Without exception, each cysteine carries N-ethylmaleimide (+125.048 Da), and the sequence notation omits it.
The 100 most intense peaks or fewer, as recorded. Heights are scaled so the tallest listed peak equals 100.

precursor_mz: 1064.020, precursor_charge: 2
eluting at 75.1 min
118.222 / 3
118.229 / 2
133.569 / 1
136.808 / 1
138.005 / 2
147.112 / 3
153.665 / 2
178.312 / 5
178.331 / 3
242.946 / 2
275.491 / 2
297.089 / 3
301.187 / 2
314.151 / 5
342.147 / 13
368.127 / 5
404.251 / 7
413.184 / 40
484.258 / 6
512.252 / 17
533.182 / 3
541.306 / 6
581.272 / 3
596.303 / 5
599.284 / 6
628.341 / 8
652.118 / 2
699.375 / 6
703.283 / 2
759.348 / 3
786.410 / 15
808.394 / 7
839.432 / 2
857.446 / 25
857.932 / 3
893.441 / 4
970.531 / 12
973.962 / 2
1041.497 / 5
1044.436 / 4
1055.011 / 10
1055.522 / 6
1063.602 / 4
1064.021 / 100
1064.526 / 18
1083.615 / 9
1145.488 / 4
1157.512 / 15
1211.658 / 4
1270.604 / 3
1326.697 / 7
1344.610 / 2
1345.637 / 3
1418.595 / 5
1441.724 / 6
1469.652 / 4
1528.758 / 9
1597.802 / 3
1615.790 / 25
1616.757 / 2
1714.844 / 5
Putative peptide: CLAVSSDDQLIASASHGSLK (99%)
Molecular formula: C89H147N25O33S; Calculated mass: 2126.0314 Da; Explained intensity: 84%; Bonds covered: 16 of 19; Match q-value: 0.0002
Marked peaks:
precursor 2+ 1064.021
b3 413.184
y16 1615.790
y9 857.446
precursor 2+ 13C 1064.526
b4 512.252
y8 786.410
b10 1157.512
b2 342.147
y10 970.531
precursor-H2O 2+ 1055.011
y15 1528.758
y11 1083.615
y6 628.341
y16 2+ 808.394
y13 1326.697
y4 404.251
b5 599.284
y7 699.375
y14 1441.724
precursor-H2O 2+ 13C 1055.522
a4 484.258
y5 541.306
a2 314.151
y17 1714.844
y12 1211.658
y18 2+ 893.441
b9 1044.436
y17 2+ 857.932
b11 1270.604
y1 147.112
b5-H2O 581.272
y9-H2O 839.432

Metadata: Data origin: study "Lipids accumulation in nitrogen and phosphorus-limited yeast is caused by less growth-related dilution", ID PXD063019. The study's record names Yarrowia lipolytica and Rhodotorula toruloides. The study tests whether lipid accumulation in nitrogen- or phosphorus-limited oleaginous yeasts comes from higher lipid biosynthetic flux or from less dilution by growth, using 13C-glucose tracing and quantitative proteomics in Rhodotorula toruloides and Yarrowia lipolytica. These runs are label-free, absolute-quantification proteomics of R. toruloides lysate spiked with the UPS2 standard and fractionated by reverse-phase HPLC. Recorded for this sample: strain: IFO0880; material: cells; method: label-free data-dependent acquisition, Orbitrap Fusion Lumos. The proteins were cleaved with trypsin. The experiment used HCD for fragmentation.